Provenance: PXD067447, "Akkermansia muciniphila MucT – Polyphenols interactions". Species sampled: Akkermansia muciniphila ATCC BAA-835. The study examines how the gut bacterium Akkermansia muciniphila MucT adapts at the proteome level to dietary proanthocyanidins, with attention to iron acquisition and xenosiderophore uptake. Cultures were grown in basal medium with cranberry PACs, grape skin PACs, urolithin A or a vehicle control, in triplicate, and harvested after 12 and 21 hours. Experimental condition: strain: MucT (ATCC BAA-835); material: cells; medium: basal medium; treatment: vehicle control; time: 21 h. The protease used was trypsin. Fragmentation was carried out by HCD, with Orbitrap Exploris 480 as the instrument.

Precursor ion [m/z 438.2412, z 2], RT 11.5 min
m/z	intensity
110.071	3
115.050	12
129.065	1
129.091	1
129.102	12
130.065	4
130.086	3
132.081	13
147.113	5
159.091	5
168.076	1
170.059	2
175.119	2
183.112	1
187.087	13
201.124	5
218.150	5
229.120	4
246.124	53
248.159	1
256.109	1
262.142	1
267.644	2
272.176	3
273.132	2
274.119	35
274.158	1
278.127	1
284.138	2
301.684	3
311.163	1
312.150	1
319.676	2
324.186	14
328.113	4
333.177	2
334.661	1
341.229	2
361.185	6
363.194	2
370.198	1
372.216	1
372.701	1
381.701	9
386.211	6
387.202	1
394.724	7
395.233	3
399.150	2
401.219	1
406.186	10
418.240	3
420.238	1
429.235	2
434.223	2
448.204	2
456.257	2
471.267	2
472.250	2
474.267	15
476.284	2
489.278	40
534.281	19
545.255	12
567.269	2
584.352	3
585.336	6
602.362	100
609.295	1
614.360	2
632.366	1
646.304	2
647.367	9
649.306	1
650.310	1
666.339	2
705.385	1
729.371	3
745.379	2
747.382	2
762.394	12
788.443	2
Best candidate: SWIARDK
P(correct): 99%
Modified residues: none; Calculated monoisotopic mass: 874.4661 Da; Mass error: +2.0 ppm; Intensity explained: 56%; Cleavages seen: 6 of 6; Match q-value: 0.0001; From protein: Small ribosomal subunit protein uS14 (rpsN, B2UP25); Taxon: Akkermansia muciniphila; Precursor neutral mass: 874.468 Da; Order not shown by the fragments: none
Labelled peaks: y1 (147.11), y2 (262.14), y3 (418.24), y4 (489.28), y5 (602.36), y5++ (301.68), y6 (788.44), y6++ (394.72), b2 (274.12), b3 (387.20), b6 (729.37), y1-H2O (129.10), y1-NH3 (130.09), y3-NH3 (401.22), y4-H2O (471.27), y4-NH3 (472.25), y5-H2O (584.35), y5-NH3 (585.34), y6-NH3++ (386.21), b2-H2O (256.11), a2 (246.12), precursor-H2O++ (429.24), IAR internal (341.23), IARD internal (456.26), immonium W (159.09)
Apparently also in the isolation window: KHWDVTPDDAK/3 at m/z 437.88, with y2 (218.15), y3 (333.18), y4 (448.20), y5 (545.26), b4 (567.27), y6 (646.30), b5 (666.34)